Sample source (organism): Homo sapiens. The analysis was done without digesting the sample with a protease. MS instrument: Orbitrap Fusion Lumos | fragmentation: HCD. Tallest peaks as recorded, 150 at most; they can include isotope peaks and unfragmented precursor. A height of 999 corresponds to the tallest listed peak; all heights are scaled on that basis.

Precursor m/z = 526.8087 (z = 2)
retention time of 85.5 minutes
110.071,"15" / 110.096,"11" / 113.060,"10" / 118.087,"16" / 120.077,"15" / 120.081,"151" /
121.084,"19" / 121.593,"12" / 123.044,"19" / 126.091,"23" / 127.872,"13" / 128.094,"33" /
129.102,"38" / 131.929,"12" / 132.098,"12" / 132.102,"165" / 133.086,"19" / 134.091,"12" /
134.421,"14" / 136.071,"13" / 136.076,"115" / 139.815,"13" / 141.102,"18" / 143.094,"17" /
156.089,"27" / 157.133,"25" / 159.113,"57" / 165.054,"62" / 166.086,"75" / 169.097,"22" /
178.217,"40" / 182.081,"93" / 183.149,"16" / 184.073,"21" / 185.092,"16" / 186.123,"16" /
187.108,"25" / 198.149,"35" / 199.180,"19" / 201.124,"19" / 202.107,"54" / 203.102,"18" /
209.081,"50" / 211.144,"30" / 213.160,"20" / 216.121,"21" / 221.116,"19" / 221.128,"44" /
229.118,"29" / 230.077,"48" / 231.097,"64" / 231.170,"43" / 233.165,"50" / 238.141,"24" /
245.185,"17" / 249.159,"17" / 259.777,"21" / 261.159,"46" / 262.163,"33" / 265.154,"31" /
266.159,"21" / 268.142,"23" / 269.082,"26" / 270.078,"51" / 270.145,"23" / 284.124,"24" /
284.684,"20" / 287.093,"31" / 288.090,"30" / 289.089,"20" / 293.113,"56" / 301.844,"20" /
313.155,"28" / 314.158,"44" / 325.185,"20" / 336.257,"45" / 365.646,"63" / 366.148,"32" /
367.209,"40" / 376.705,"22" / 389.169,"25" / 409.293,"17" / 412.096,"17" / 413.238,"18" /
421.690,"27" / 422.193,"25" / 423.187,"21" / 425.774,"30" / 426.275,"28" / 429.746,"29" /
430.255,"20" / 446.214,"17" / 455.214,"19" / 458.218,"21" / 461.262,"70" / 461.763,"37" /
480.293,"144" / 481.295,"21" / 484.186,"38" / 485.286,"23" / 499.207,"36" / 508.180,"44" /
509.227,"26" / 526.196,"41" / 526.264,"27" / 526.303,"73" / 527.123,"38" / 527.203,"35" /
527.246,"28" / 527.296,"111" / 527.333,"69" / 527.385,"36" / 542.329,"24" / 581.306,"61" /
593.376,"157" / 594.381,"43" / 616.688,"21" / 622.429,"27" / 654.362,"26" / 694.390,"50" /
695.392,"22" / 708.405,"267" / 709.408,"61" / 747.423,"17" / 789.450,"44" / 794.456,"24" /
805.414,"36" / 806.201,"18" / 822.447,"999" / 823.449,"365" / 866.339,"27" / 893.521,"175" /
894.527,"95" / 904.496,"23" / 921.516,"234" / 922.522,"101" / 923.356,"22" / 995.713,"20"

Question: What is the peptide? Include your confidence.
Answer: (pyro)-QRVLLDNVL
Certainty: 99%

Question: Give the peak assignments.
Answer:
132.102,y1
231.170,y2
268.142,b2
367.209,b3
480.293,b4
593.376,b5
708.405,b6
822.447,b7
921.516,b8
461.262,b8(2+)
213.160,y2-18
805.414,b7-17
904.496,b8-17
794.456,a7
893.521,a8
201.124,LD-28 internal
229.118,LD internal
230.077,DN internal
461.763,b8(2+) iso1
481.295,b4 iso1
594.381,b5 iso1
709.408,b6 iso1
823.449,b7 iso1
894.527,a8 iso1
922.522,b8 iso1

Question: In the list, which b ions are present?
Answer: b2, b3, b4, b5, b6, b7 and b8.